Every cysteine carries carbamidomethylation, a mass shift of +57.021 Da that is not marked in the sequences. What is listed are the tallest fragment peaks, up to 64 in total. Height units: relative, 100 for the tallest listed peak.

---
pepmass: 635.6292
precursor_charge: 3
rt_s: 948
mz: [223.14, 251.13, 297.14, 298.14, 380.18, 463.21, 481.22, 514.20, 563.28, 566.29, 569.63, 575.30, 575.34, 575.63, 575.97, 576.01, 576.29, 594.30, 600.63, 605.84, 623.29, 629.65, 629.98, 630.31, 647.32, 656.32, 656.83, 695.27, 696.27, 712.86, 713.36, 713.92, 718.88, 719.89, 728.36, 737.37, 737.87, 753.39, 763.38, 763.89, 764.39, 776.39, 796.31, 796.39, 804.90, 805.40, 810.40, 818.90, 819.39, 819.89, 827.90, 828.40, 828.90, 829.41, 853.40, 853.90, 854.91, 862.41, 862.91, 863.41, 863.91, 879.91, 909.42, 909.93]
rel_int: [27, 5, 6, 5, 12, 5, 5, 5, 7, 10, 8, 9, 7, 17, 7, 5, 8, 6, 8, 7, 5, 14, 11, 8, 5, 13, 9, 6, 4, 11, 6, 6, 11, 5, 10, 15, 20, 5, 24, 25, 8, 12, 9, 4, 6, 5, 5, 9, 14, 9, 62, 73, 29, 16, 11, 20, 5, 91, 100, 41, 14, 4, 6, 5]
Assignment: SYETIGKTTKTPEDGDY
Probability correct: 99%
Mods: none; Monoisotopic mass: 1903.8687 Da; Error: -1.5 ppm; Cleavages seen: 11 of 16; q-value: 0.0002; Neutral mass: 1903.866 Da
Fragment assignments:
223.14: a2
251.13: b2
297.14: y2
380.18: b3
481.22: b4
566.29: a5
576.29: b5-18
594.30: b5
605.84: b11(2+)
629.65: precursor-18(3+)
656.32: y12(2+)
695.27: y6
712.86: y13(2+)
718.88: b13(2+)
763.38: y14(2+)
776.39: b14(2+)
796.31: y7
804.90: b15(2+)
827.90: y15(2+)
853.40: b16-18(2+)
862.41: b16(2+)
909.42: y16(2+)

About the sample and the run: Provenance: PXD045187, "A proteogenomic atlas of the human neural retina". The sample was taken from Homo sapiens. Recorded for this sample: material: neural retina; clinical group: healthy (no visual impairment). Proteins were proteolysed with chymotrypsin. Instrument | timsTOF Pro 2. MS2 resolution: low (0.5 m/z tolerance).